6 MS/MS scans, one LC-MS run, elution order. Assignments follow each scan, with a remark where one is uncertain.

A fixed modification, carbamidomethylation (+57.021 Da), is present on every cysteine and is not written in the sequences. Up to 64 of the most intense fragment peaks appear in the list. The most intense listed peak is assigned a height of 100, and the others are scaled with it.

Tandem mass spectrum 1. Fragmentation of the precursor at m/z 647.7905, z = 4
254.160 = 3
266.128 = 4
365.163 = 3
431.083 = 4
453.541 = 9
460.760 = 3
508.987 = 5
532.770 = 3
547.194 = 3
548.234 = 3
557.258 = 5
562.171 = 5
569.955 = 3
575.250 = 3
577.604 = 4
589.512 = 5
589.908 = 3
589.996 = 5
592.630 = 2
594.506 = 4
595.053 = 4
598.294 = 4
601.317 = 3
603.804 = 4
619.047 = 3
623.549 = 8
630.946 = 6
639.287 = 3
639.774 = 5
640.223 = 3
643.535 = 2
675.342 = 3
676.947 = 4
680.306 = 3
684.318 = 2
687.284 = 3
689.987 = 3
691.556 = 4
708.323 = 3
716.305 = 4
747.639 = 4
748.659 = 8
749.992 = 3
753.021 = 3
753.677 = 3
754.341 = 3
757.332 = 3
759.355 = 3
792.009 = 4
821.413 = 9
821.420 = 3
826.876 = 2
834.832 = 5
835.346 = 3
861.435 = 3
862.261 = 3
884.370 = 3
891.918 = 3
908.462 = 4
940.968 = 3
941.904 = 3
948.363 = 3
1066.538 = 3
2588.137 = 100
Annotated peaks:
y(15)^2+: 834.832
y(16)^2+: 884.370
y(16)^3+: 589.908
y(19)^3+: 716.305
y(20)^3+: 748.659
b(6): 708.323
b(7): 821.413
b(10)^2+: 532.770
y(14)-H3PO4^2+: 757.332
y(17)-H3PO4^2+: 891.918
precursor-NH3^4+: 643.535
precursor: 2588.137
Best match: SKEPHELVGSS(ph)PHREAS(ph)PMPGAK
Certainty: high, 85%
Close rivals: other - very low, 15%
Modifications: phosphorylation on S11 and phosphorylation on S17
Monoisotopic mass: 2587.1292 Da
Error: +1.4 ppm
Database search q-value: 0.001
Protein's organism: Homo sapiens
Neutral mass: 2587.133 Da

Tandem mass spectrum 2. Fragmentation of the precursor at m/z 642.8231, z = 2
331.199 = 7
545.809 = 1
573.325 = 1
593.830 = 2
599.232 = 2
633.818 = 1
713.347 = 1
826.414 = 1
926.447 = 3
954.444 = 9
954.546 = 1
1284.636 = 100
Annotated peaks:
y(3): 331.199
y(5): 573.325
b(4): 599.232
b(7): 954.444
a(7): 926.447
precursor-H3PO4^2+: 593.830
precursor-H2O^2+: 633.818
precursor: 1284.636
Best match: Y(ph)RAQLLEPSK
Certainty: high, 90%
Close rivals: -
Modifications: phosphorylation on Y1
Monoisotopic mass: 1283.6275 Da
Error: +3.2 ppm
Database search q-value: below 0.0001
Protein's organism: Homo sapiens
Neutral mass: 1283.632 Da

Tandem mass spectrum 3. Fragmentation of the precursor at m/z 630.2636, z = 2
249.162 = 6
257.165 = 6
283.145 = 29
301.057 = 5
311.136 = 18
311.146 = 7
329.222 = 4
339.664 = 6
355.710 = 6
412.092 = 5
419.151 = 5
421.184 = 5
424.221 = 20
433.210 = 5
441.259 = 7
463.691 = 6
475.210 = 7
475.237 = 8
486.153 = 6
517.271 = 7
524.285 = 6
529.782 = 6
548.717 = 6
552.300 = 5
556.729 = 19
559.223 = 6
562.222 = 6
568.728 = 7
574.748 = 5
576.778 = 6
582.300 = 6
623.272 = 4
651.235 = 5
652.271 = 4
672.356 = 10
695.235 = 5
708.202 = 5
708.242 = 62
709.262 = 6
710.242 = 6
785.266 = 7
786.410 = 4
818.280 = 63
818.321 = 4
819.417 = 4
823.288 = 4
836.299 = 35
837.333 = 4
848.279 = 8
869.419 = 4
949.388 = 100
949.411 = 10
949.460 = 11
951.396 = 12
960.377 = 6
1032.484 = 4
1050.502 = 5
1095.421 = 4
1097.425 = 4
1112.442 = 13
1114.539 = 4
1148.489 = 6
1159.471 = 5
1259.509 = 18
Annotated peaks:
y(5): 708.242
y(6): 836.299
y(7): 949.388
y(8): 1112.442
y(8)^2+: 556.729
b(2): 311.136
b(3): 424.221
y(6)-H2O: 818.280
b(8)-H2O: 1095.421
a(2): 283.145
precursor: 1259.509
GY(ph) internal: 301.057
Best match: FYLQGY(ph)CTK
Certainty: very high, 98%
Close rivals: -
Modifications: phosphorylation on Y6
Monoisotopic mass: 1258.5094 Da
Error: +2.6 ppm
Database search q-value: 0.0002
Protein's organism: Homo sapiens
Neutral mass: 1258.513 Da

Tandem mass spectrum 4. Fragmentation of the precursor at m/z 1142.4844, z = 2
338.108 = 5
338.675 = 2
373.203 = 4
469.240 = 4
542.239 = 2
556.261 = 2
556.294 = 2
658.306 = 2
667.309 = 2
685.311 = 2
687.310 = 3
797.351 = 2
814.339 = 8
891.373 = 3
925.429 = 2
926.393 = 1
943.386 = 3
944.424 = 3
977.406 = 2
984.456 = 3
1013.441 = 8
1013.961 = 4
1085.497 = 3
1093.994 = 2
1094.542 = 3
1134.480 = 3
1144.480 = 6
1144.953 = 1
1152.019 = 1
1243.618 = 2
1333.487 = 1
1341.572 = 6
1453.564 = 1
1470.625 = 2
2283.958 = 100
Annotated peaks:
y(3): 373.203
y(12): 1341.572
y(13): 1470.625
y(18)^2+: 1013.441
b(5): 556.261
b(6): 685.311
b(7): 814.339
b(8): 943.386
y(12)-H3PO4: 1243.618
y(13)-NH3: 1453.564
precursor: 2283.958
Best match: EEPLSEEEPCTSTAIAS(ph)PEK
Certainty: moderate, 65%
Close rivals: EEPLSEEEPCTS(ph)TAIASPEK - very low, 10%; EEPLSEEEPCTST(ph)AIASPEK - very low, 10%; EEPLSEEEPCT(ph)STAIASPEK - very low, 5%
Same sequence; the site is what is uncertain.
Protein's organism: Homo sapiens
Neutral mass: 2282.954 Da

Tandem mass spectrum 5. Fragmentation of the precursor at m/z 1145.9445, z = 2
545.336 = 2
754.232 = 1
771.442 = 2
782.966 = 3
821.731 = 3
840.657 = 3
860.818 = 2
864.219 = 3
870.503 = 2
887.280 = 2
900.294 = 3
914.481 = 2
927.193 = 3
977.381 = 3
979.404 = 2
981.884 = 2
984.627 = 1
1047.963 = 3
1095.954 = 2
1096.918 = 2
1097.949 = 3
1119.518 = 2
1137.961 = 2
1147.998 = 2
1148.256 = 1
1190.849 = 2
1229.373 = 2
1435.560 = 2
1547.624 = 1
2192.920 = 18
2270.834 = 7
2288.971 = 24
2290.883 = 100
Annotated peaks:
y(4): 545.336
y(6): 771.442
y(7): 870.503
precursor: 2290.883
Best match: S(ph)AYQEYDSDS(ph)DVPEELKR
Certainty: very low, 10%
Close rivals: S(ph)AYQEY(ph)DSDSDVPEELKR - very low, 10%; S(ph)AYQEYDS(ph)DSDVPEELKR - very low, 10%; SAYQEY(ph)DSDS(ph)DVPEELKR - very low, 5%; other - moderate, 65%
Same sequence; the site is what is uncertain.
Neutral mass: 2289.874 Da

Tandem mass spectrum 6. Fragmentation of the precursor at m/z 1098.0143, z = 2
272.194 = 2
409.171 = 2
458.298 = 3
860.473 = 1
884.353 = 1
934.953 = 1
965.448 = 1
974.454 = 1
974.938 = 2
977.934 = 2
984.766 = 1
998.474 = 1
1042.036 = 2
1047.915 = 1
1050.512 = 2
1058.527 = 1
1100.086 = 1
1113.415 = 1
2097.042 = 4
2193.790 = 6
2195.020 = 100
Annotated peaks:
y(4): 458.298
b(7): 860.473
b(16)^2+: 974.454
b(16)-H2O^2+: 965.448
precursor: 2195.020
Best match: LREQYGLGPY(ph)EAVT(ph)PLTK
Certainty: low, 55%
Close rivals: other - low, 45%
Neutral mass: 2194.014 Da

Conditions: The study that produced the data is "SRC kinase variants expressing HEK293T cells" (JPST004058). The sample was prepared from Homo sapiens. Enzyme: trypsin.